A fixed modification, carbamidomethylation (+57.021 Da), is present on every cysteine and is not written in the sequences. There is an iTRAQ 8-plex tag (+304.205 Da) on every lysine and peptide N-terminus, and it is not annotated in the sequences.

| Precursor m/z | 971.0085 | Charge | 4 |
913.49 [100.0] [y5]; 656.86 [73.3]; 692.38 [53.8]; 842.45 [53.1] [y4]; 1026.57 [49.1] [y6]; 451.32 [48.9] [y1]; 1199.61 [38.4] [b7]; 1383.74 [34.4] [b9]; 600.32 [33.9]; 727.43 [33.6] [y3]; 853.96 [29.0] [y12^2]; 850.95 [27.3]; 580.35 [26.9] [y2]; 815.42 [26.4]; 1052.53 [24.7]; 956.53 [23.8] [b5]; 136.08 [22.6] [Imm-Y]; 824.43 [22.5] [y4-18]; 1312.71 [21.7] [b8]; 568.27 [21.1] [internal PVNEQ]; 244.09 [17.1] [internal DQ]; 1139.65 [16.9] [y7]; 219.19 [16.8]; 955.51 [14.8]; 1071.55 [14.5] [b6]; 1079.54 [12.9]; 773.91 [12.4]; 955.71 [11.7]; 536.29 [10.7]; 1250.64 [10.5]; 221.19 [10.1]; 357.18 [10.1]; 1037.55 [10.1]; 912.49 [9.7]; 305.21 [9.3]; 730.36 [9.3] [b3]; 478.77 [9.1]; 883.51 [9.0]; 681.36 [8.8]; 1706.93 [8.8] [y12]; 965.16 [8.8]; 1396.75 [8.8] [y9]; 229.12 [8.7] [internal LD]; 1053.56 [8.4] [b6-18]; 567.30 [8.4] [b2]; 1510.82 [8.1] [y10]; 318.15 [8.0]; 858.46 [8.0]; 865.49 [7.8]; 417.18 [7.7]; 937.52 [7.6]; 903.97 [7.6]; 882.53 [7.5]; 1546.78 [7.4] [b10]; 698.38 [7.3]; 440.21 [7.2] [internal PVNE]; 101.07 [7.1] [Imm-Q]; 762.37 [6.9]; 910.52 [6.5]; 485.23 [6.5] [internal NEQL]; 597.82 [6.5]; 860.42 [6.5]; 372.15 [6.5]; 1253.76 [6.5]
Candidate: FDYILDQLAYTAVDNGAPVNEQLIADFEK
Match confidence: near certain, 99%
Modified residues: only the fixed ones | Theoretical neutral mass: 3880.0032 Da | Precursor mass error: +0.4 ppm | Cleavages seen: 18 of 28 | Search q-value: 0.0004 | Order taken from the database: F1-D2, T11-A17, P18-V19, E21-Q22

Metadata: Sample: Phaeodactylum tricornutum. The sample: material: cells. Digestion: trypsin. MS used: LTQ Orbitrap Velos.